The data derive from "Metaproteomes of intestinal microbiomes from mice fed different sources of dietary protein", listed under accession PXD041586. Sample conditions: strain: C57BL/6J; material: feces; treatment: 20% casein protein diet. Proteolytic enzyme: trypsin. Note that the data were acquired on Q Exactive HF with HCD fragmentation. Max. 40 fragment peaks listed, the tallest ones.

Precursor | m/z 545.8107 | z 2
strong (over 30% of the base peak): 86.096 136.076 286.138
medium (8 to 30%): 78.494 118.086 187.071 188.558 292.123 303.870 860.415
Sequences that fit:
1. DAVAVIQYLV (prob. 0.60)
Peak labels:
mz,ion
86.096,imm. L/I
118.086,y1+
136.076,imm. Y
187.071,b2+
286.138,b3+